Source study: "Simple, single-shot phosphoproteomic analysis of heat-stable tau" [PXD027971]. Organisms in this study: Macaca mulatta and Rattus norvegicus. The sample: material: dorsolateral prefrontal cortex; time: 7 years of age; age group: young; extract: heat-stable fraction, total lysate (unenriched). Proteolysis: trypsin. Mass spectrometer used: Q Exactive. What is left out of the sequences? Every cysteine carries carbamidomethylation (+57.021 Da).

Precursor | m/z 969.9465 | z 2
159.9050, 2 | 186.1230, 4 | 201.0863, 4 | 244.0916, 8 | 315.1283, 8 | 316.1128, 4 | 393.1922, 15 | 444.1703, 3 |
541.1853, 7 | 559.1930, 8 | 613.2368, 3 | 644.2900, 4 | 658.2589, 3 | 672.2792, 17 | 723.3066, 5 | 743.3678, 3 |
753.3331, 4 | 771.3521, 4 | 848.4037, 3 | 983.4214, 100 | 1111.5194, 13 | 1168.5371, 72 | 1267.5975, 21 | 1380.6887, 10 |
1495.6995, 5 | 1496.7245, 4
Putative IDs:
* GGEAEDLVGKPYSQDMSR (prob. 0.99)
Cleavages seen: 10 of 17 | Residues the ladder does not order: G1-E3, P11-Y12, S13-D15, M16-R18
Assignments:
159.9050, 2 (n/a) | 186.1230, 4 (internal GK) | 201.0863, 4 (internal EA) | 244.0916, 8 (b3) | 315.1283, 8 (b4) | 316.1128, 4 (internal AED) | 393.1922, 15 (y3) | 444.1703, 3 (b5) |
541.1853, 7 (b6-H2O) | 559.1930, 8 (b6) | 613.2368, 3 (n/a) | 644.2900, 4 (a7) | 658.2589, 3 (n/a) | 672.2792, 17 (b7) | 723.3066, 5 (y6) | 743.3678, 3 (n/a) |
753.3331, 4 (b8-H2O) | 771.3521, 4 (b8) | 848.4037, 3 (y15++) | 983.4214, 100 (y8) | 1111.5194, 13 (y9) | 1168.5371, 72 (y10) | 1267.5975, 21 (y11) | 1380.6887, 10 (y12) |
1495.6995, 5 (y13) | 1496.7245, 4 (n/a)